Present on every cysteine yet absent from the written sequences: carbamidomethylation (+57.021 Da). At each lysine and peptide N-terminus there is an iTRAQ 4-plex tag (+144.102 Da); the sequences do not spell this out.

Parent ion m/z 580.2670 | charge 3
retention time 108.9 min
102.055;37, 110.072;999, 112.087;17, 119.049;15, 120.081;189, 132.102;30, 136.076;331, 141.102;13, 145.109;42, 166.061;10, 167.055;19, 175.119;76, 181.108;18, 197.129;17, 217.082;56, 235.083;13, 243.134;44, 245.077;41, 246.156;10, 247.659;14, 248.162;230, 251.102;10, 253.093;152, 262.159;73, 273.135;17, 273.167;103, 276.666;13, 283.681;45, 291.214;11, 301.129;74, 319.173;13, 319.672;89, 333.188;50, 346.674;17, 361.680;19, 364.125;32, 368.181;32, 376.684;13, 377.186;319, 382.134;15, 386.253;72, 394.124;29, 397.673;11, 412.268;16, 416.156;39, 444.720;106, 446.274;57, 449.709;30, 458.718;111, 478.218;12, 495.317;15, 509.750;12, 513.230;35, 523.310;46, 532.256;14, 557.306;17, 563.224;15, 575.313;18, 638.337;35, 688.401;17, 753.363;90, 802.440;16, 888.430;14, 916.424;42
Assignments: 102.055: imm(E), 110.072: imm(H), 120.081: imm(F), 132.102: y1, 136.076: imm(Y), 145.109: whole tag, 217.082: int(DE-CO), 243.134: y2-H2O, 245.077: int(DE), 253.093: int(HD), 262.159: b3²⁺, 273.135: int(YH-CO), 273.167: b1, 301.129: int(YH), 319.672: b4²⁺, 364.125: int(HDE-H2O), 368.181: b5-H2O²⁺, 377.186: b5²⁺, 382.134: int(HDE), 386.253: b2, 394.124: int(DDY), 416.156: int(YHD), 449.709: b6-H2O²⁺, 458.718: b6²⁺, 495.317: a3, 513.230: y4, 523.310: b3, 532.256: b7²⁺, 563.224: int(FYHD), 638.337: b4, 753.363: b5, 888.430: a6, 916.424: b6
Sequence: QLHDDYFYHDEL, probability 0.99
Modified residues: only the fixed ones
Chemical formula: C77[13C]3H107N18[15N]O25
Monoisotopic mass: 1737.7756 Da
Precursor mass error: +2.0 ppm
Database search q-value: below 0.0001
Neutral mass: 1737.779 Da
Stretches of unproven order: H9-E11

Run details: Material from Mus musculus was analysed. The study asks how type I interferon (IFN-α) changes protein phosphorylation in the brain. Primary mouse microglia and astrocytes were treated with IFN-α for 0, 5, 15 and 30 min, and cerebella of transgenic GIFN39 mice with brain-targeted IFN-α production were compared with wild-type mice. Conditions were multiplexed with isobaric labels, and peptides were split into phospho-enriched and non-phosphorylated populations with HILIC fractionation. Recorded for this sample: material: primary astrocytes; extract: singly phosphorylated peptides; fraction: 2. The protease here was trypsin. Acquisition was done on Q Exactive.